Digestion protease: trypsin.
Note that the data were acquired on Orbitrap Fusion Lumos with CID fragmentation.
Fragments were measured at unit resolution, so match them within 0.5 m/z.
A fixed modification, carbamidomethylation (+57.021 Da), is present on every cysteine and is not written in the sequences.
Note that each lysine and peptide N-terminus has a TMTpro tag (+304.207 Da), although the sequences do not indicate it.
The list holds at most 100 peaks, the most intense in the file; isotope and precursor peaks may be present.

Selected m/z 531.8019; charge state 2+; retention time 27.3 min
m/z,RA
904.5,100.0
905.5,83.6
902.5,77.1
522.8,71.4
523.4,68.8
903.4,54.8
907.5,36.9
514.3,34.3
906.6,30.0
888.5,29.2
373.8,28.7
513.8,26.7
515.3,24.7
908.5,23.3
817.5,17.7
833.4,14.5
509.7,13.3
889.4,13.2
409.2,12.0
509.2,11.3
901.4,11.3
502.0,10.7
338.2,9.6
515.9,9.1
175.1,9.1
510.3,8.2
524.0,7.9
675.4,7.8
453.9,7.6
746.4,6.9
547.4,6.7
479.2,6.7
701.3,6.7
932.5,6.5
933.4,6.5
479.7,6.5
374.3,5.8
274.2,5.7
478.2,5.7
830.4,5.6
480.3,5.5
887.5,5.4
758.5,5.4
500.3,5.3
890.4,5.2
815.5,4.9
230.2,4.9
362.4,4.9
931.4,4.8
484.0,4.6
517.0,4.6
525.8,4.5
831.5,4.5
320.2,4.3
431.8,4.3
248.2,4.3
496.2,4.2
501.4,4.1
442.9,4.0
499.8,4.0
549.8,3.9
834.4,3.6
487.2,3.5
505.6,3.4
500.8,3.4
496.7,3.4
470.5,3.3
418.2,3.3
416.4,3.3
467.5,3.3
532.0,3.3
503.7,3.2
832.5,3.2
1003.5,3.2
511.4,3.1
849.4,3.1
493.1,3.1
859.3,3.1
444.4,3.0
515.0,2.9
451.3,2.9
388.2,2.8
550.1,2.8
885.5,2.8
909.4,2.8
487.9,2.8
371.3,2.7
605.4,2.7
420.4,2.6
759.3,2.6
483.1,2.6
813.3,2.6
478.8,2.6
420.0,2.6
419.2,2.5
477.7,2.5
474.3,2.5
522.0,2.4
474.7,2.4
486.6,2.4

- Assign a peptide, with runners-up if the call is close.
  #1 GGGAQAAAR (confident)

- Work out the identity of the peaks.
  175.1 = y1, 362.4 = b1, 388.2 = y4, 522.8 = p-H2O^2, 547.4 = b4, 675.4 = b5, 701.3 = y8, 746.4 = b6, 817.5 = b7, 888.5 = b8, 889.4 = b8 iso1